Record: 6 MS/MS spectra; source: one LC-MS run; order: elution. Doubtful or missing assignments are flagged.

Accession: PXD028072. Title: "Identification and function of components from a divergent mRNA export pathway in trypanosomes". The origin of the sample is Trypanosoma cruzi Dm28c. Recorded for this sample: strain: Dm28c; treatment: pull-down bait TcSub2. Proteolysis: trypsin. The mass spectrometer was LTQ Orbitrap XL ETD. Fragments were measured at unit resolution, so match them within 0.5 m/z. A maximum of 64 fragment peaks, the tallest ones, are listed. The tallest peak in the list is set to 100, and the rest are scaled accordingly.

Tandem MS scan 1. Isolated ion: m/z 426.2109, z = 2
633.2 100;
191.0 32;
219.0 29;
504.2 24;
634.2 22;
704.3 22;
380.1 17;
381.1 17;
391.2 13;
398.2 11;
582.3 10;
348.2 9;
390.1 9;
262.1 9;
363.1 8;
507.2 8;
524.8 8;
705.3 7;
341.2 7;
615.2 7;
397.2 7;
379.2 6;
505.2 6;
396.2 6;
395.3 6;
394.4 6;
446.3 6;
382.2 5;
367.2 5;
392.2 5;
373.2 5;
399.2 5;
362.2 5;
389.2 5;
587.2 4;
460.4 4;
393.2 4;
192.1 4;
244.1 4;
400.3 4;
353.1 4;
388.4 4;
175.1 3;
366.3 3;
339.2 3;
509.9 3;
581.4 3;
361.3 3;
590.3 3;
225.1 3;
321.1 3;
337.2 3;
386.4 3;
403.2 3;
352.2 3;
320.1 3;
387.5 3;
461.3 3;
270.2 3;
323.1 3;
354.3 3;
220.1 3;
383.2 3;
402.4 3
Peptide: FAEIES[+27.9949]K
Reliability: 0.90
Share of listed intensity explained: 52%
Cleavages seen: 5 of 6
Source protein: Elongation factor 1-alpha (Ef-1-alpha) (TCDM_04654, V5DGZ5)
Protein's organism: Trypanosoma cruzi
Residues the ladder does not order: S6-K7
What each peak is:
mz,ion
191.0,a2+
219.0,b2+
262.1,y2+
320.1,a3+
348.2,b3+
391.2,y3+
392.2,y3+ iso1
504.2,y4+
505.2,y4+ iso1
590.3,b5+
615.2,y5-H2O+
633.2,y5+
634.2,y5+ iso1
704.3,y6+

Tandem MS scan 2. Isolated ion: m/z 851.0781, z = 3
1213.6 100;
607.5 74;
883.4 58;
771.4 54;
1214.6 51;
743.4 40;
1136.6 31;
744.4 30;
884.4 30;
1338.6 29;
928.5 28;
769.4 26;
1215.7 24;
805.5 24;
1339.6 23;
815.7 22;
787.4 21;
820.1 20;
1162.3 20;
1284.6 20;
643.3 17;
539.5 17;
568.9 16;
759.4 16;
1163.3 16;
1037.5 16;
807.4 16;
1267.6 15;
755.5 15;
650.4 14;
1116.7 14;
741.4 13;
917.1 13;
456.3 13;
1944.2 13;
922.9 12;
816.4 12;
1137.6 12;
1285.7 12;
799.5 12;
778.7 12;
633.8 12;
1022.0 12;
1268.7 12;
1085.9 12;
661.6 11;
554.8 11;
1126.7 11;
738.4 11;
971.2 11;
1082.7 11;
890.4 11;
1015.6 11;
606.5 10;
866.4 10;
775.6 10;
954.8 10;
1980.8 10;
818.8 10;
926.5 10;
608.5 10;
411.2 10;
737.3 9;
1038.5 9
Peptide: PMAAQQQQPGVMAPTSGQPHQFSK
Reliability: 0.99
Share of listed intensity explained: 56%
Cleavages seen: 15 of 23
Peptide ends: one end was not made by the enzyme
Residues the ladder does not order: A4-Q7, P9-G10, G17-Q18, P19-H20, F22-K24
What each peak is:
mz,ion
607.5,y11++
643.3,y12++
737.3,b7-H2O+
738.4,b7-NH3+
743.4,y6+
755.5,b7+
818.8,y23+++
866.4,b8-NH3+
883.4,b8+
884.4,b8+ iso1
928.5,y8+
1015.6,y9+
1022.0,b20++
1037.5,b10+
1038.5,b10+ iso1
1085.9,b21++
1116.7,y10+
1126.7,y21++
1136.6,b11+
1137.6,b11+ iso1
1162.3,y22++
1213.6,y11+
1214.6,y11+ iso1
1267.6,b12+
1268.7,b12+ iso1
1284.6,y12+
1285.7,y12+ iso1
1338.6,b13+
1339.6,b13+ iso1

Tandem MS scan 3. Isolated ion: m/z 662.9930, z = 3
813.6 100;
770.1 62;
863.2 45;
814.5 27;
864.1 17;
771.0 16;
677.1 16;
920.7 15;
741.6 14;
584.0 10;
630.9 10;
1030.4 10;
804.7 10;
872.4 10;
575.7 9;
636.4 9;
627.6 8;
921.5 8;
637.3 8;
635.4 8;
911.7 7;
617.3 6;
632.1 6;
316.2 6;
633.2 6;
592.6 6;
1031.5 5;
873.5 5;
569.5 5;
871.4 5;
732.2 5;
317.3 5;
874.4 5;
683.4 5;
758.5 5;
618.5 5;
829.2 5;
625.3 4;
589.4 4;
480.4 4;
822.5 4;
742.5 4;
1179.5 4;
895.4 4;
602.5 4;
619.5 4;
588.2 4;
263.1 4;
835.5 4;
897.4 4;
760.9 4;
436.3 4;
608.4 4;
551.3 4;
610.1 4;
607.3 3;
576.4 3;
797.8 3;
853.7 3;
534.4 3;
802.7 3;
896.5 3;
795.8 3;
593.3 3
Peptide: FS[+27.9949]VSGEGEGDATYGKLTLK
Reliability: 0.50
Other contenders: [+27.9949]-FSVSGEGEGDATYGKLTLK, probability 0.40
Source protein: Green fluorescent protein (GFP, P42212)
Protein's organism: Aequorea victoria
What each peak is, taking the likeliest candidate:
mz,ion
263.1,b2+
575.7,y17+++ or y11-NH3++
584.0,y11++
602.5,y5+
617.3,b6-H2O+
635.4,b6+
677.1,y13++
741.6,y14++
770.1,y15++
813.6,y16++
822.5,y7+
863.2,y17++
920.7,y18++

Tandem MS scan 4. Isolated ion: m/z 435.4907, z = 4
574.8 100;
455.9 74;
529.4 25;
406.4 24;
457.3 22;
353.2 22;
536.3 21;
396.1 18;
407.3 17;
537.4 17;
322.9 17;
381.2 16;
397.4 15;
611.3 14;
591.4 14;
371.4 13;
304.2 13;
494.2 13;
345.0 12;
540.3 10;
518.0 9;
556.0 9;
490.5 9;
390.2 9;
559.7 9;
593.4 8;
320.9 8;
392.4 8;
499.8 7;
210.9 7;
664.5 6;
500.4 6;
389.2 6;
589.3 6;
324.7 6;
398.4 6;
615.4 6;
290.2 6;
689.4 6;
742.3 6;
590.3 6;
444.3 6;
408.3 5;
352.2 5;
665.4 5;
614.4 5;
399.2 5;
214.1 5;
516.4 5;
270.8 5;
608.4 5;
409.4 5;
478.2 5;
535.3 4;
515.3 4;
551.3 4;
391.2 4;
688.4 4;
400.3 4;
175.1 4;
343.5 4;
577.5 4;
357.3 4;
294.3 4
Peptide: QLQALKFPAMAIHS[+27.9949]R
Reliability: 0.85
Other contenders: something unlisted, probability 0.15
Share of listed intensity explained: 37%
Cleavages seen: 8 of 14
Source protein: RNA helicase (TCDM_04204, V5B1V6)
Protein's organism: Trypanosoma cruzi
Residues the ladder does not order: Q1-L5, P8-A9, I12-H13
What each peak is:
mz,ion
175.1,y1+
290.2,y2+
352.2,b3-H2O+
353.2,b3-NH3+ or y9+++
396.1,y10+++
406.4,b7-H2O++
455.9,y8++
490.5,b9-H2O++
529.4,y9++
536.3,b5-H2O+
540.3,y4+
556.0,b10-H2O++
591.4,b11-H2O++
593.4,y10++
611.3,y5+
742.3,y6+

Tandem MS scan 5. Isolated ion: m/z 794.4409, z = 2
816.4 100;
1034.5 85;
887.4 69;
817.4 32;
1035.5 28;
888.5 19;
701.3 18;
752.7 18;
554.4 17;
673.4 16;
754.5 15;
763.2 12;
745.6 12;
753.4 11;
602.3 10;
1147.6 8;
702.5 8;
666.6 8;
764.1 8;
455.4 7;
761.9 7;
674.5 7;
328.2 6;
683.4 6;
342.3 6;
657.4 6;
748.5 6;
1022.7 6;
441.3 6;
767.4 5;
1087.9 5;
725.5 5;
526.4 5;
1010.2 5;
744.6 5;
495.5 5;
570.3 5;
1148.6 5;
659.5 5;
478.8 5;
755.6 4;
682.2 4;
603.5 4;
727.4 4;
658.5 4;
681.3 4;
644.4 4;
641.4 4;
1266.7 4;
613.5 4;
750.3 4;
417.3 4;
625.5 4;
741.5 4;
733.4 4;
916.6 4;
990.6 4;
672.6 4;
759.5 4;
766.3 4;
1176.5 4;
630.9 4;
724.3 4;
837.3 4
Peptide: LVDLLFAPQSSLT[+27.9949]R
Reliability: 0.30
Other contenders: something unlisted, probability 0.70
What each peak is:
mz,ion
328.2,b3+
417.3,y3+
441.3,b4+
526.4,a5+
554.4,b5+
630.9,y11++
673.4,a6+
683.4,b6-H2O+
701.3,b6+ or y6-H2O+
754.5,b7-H2O+
755.6,b7-H2O+ iso1
816.4,y7+
817.4,y7+ iso1
887.4,y8+
888.5,y8+ iso1
1034.5,y9+
1035.5,y9+ iso1
1147.6,y10+
1148.6,y10+ iso1
1266.7,b12-H2O+

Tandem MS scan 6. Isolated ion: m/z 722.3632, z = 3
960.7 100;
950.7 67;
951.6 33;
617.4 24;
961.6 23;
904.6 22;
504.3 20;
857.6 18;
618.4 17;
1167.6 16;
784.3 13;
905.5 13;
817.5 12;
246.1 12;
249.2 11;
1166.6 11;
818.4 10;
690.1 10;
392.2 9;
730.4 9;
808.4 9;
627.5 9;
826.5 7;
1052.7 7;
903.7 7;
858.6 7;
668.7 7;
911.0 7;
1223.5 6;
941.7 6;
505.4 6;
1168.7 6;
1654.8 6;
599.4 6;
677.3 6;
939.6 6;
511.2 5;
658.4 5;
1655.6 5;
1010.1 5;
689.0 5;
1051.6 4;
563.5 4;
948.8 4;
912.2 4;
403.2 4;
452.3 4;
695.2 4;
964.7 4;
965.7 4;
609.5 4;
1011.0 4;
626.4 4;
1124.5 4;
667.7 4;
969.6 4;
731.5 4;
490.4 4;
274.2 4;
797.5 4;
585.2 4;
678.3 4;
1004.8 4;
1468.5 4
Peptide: unassigned